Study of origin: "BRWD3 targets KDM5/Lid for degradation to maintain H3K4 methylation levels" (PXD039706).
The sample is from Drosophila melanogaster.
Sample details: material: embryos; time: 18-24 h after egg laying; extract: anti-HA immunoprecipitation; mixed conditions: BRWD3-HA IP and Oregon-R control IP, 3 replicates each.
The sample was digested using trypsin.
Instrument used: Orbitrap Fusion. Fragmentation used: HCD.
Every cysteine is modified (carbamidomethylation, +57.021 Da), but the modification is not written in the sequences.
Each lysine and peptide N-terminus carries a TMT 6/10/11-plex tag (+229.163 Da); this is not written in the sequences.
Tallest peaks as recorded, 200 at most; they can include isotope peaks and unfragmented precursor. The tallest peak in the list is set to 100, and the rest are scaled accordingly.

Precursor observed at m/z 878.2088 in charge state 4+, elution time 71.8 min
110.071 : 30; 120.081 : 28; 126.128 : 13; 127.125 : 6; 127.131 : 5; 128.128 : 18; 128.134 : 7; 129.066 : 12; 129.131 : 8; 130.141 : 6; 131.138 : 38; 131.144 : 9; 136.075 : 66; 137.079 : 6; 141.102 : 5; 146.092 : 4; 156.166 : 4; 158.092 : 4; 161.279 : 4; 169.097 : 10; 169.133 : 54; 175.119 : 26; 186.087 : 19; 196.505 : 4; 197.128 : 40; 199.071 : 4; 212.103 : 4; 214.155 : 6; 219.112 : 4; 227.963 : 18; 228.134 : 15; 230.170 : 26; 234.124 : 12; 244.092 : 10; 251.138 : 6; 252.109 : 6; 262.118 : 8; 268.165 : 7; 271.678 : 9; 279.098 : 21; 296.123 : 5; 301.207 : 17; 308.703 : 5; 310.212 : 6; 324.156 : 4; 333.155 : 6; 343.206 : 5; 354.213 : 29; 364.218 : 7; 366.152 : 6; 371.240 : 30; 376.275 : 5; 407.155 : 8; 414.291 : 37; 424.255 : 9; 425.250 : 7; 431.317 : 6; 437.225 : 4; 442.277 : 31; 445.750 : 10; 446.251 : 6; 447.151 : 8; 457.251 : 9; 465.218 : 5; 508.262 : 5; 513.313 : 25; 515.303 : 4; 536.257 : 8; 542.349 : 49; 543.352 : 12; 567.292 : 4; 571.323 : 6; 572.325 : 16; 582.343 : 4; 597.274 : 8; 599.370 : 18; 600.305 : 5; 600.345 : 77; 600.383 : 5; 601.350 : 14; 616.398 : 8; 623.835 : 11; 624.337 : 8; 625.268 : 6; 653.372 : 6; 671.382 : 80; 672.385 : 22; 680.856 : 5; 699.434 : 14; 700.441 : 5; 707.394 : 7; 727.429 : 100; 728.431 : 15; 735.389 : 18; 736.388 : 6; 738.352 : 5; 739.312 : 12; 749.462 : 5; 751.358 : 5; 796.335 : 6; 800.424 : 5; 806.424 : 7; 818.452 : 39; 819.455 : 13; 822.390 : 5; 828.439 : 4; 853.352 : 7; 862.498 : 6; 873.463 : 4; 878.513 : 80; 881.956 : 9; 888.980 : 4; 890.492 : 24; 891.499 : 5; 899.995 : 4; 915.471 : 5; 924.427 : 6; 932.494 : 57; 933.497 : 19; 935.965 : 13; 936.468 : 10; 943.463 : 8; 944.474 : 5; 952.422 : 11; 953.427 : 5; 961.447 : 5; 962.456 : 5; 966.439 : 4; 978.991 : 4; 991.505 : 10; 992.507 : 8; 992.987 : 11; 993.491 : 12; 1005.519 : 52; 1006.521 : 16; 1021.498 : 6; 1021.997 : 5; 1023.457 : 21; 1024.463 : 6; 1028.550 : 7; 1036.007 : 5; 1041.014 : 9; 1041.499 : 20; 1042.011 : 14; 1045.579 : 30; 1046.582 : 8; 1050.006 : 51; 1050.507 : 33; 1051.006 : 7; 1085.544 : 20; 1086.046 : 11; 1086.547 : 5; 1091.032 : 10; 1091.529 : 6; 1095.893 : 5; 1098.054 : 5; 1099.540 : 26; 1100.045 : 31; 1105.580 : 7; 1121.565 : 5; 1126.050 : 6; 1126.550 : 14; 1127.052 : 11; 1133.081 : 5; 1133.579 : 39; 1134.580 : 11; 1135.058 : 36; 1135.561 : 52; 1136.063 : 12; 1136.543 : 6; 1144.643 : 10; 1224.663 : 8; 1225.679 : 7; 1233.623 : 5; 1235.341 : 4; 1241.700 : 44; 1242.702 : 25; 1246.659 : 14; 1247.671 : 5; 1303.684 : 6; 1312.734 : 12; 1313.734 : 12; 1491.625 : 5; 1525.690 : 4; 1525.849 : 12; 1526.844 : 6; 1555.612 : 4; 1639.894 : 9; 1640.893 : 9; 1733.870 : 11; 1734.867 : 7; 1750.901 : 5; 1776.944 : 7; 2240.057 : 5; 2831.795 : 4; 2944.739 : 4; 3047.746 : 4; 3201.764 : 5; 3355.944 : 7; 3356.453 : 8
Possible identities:
1. AIQGQYDQLGGSSQAHNGGVAPVLNFASAAPVR (prob. 0.99)
Mods: only the fixed ones
Elemental formula: C150[13C]4H242N45[15N]O48
Calculated mass: 3508.8014 Da
Matched intensity: 75%
Source protein: RE40518p (TwdlM, Q9VBE2)
Protein positions: 236-268
Organism: Drosophila melanogaster
Measured neutral mass: 3508.806 Da
Peak labels: 175.119 is y1 | 371.240 is y3 | 442.277 is y4 | 513.313 is y5 | 600.345 is y6 | 671.382 is y7 | 818.452 is y8 | 932.494 is y9 | 1045.579 is y10 | 1144.643 is y11 | 1241.700 is y12 | 1312.734 is y13 | 1525.849 is y16 | 1639.894 is y17 | 1776.944 is y18 | 888.980 is y18^2 | 301.207 is b1 | 414.291 is b2 | 542.349 is b3 | 599.370 is b4 | 727.429 is b5 | 890.492 is b6 | 1005.519 is b7 | 1133.579 is b8 | 1246.659 is b9 | 1303.684 is b10 | 1733.870 is b15 | 935.965 is b16^2 | 992.987 is b17^2 | 1021.498 is b18^2 | 1050.006 is b19^2 | 1099.540 is b20^2 | 1135.058 is b21^2 | 158.092 is y1-NH3 | 354.213 is y3-NH3 | 425.250 is y4-NH3 | 653.372 is y7-H2O | 915.471 is y9-NH3 | 1028.550 is y10-NH3 | 1224.663 is y12-NH3 | 582.343 is b4-NH3 | 873.463 is b6-NH3 | 1041.499 is b19-NH3^2 | 1091.032 is b20-NH3^2 | 1126.050 is b21-H2O^2 | 1126.550 is b21-NH3^2 | 699.434 is a5 | 862.498 is a6 | 1105.580 is a8 | 141.102 is int(AP-CO) | 169.097 is int(AP) | 169.133 is int(PV-CO) | 186.087 is int(QG) | 197.128 is int(PV) | 219.112 is int(FA) | 228.134 is int(LN) | 234.124 is int(NF-CO) | 244.092 is int(DQ) | 252.109 is int(HN) | 262.118 is int(NF) | 268.165 is int(VAP) | 279.098 is int(YD) | 310.212 is int(PVL) | 333.155 is int(NFA) | 366.152 is int(HNGG) | 407.155 is int(QYD) | 424.255 is int(PVLN) | 571.323 is int(PVLNF) | 110.071 is H immonium | 120.081 is F immonium | 136.075 is Y immonium | 230.170 is whole tag | 126.128 is tag reporter | 127.125 is tag reporter | 127.131 is tag reporter | 128.128 is tag reporter | 128.134 is tag reporter | 129.131 is tag reporter | 130.141 is tag reporter | 131.138 is tag reporter | 131.144 is tag reporter | 137.079 is Y immonium M+1 | 543.352 is b3 M+1 | 601.350 is y6 M+1 | 672.385 is y7 M+1 | 700.441 is a5 M+1 | 728.431 is b5 M+1 | 819.455 is y8 M+1 | 891.499 is b6 M+1 | 933.497 is y9 M+1 | 936.468 is b16^2 M+1 | 993.491 is b17^2 M+1 | 1006.521 is b7 M+1 | 1021.997 is b18^2 M+1 | 1046.582 is y10 M+1 | 1050.507 is b19^2 M+1 | 1051.006 is b19^2 M+2 | 1091.529 is b20-NH3^2 M+1 | 1100.045 is b20^2 M+1 | 1127.052 is b21-NH3^2 M+1 | 1134.580 is b8 M+1 | 1135.561 is b21^2 M+1 | 1136.063 is b21^2 M+2 | 1242.702 is y12 M+1 | 1247.671 is b9 M+1 | 1313.734 is y13 M+1 | 1526.844 is y16 M+1 | 1640.893 is y17 M+1 | 1734.867 is b15 M+1